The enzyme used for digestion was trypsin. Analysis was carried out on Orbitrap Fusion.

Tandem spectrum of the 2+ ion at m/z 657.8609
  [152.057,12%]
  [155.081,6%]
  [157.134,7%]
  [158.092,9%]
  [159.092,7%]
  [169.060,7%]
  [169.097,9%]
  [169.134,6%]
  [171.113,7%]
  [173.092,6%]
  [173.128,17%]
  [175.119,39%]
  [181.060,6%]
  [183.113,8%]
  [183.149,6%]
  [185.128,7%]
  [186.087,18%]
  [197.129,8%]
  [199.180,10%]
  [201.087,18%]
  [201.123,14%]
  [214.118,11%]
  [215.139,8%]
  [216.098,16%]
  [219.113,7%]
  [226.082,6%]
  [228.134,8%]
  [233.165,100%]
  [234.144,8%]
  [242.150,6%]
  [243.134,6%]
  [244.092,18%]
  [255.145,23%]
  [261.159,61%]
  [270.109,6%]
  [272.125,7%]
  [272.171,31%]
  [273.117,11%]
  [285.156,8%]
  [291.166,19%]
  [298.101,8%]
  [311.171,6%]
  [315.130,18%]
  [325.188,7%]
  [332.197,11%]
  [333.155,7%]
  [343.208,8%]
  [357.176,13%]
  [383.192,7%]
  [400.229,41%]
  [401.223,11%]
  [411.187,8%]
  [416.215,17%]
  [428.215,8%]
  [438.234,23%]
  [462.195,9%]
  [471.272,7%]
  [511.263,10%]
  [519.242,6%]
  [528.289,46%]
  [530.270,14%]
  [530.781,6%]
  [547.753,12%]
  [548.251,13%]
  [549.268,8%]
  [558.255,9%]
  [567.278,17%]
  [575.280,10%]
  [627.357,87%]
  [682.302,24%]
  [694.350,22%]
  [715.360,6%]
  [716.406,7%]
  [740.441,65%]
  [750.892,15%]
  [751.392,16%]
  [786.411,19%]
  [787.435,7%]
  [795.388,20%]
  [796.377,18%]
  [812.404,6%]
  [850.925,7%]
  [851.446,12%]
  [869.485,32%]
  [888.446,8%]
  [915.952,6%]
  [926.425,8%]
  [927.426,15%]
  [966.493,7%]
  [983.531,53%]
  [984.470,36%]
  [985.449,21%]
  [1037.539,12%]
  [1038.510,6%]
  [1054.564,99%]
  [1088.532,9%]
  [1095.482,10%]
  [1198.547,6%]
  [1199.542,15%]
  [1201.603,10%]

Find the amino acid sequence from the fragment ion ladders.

The uncharged mass of the precursor at m/z 657.8609 (2+) is 1313.707 Da.

y ladder, read from the C-terminal end, beginning with water plus a proton (19.018):
y1 175.119: +156.101 = R
y2 272.171: +97.052 = P
y3 343.208: +71.037 = A
y4 400.229: +57.021 = G
y5 528.289: +128.060 = Q
y6 627.357: +99.068 = V
y7 740.441: +113.084 = L/I
y8 869.485: +129.044 = E
y9 983.531: +114.046 = N
y10 1054.564: +71.033 = A
Last y -> MH+ (whole peptide): 260.15 = a mass that would fit F + L/I

b ions in order from the N-terminus, measured from a proton (1.007):
b2 261.159: +260.152 = a mass that would fit F + L/I
b3 332.197: +71.038 = A
b5 575.280: +243.083 = a mass that would fit D + Q, or E + N, or G + W
b7 787.435: +212.155 = a mass that would fit L/I + V

Together the steps give [260.152 Da]ANELVQGAPR, with each open stretch written as its mass. Each L may be isoleucine.

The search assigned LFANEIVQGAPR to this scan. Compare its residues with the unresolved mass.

- LF: calculated 260.152, observed 260.152
Calculated mass 1313.709 Da; observed 1313.707 Da.

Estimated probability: 99%
Annotation: 175.12 [y1], 272.17 [y2], 343.21 [y3], 400.23 [y4], 528.29 [y5], 627.36 [y6], 740.44 [y7], 869.49 [y8], 983.53 [y9], 1054.56 [y10], 261.16 [b2], 332.20 [b3], 575.28 [b5], 787.44 [b7], 158.09 [y1-NH3], 255.15 [y2-NH3], 511.26 [y5-NH3], 966.49 [y9-NH3], 1037.54 [y10-NH3], 558.26 [b5-NH3], 233.17 [a2], 169.10 [internal AP], 186.09 [internal AN], 215.14 [internal EI-CO], 216.10 [internal NE-CO], 219.11 [internal FA], 226.08 [internal NE-H2O], 228.13 [internal VQ], 243.13 [internal EI], 244.09 [internal NE], 285.16 [internal VQG], 315.13 [internal ANE], 333.16 [internal FAN], 357.18 [internal NEI], 428.22 [internal ANEI], 462.20 [internal FANE]
Another precursor seems to contribute: ISQGMLDEFGSK [z=2] - 201.12 [b2], 234.14 [y2], 291.17 [y3], 438.23 [y4], 567.28 [y5], 682.30 [y6], 795.39 [y7], 926.43 [y8], 1198.55 [y11]